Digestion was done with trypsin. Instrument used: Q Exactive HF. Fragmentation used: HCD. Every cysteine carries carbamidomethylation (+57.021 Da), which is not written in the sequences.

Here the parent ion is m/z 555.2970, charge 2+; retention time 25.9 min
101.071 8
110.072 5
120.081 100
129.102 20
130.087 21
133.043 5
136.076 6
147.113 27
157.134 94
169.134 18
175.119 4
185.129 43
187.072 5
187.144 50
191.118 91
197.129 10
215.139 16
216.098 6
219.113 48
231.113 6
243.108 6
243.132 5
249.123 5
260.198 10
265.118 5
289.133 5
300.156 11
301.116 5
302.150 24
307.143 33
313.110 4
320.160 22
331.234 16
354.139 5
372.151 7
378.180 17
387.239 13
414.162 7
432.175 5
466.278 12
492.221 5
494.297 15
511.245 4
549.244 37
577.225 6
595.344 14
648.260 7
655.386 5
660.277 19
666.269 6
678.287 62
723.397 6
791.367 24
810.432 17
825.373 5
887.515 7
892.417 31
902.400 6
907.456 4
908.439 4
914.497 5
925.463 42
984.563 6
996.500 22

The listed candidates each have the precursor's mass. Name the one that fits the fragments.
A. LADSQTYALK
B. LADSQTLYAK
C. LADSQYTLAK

A, sequence LADSQTYALK.

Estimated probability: 99%
Fragment annotation: 101.071 (imm. Q); 129.102 (y1-H2O); 130.087 (y1-NH3); 136.076 (imm. Y); 147.113 (y1); 157.134 (a2); 185.129 (b2); 260.198 (y2); 300.156 (b3); 331.234 (y3); 432.175 (internal DSQT); 494.297 (y4); 595.344 (y5); 723.397 (y6); 810.432 (y7); 907.456 (y8-H2O); 908.439 (y8-NH3); 925.463 (y8); 996.500 (y9)
Apparently also in the isolation window: AFTIEGNACK, 2+, precursor 555.77. Ions: 219.113 (b2); 307.143 (y2); 320.160 (b3); 378.180 (y3); 492.221 (y4); 549.244 (y5); 678.287 (y6); 791.367 (y7); 892.417 (y8)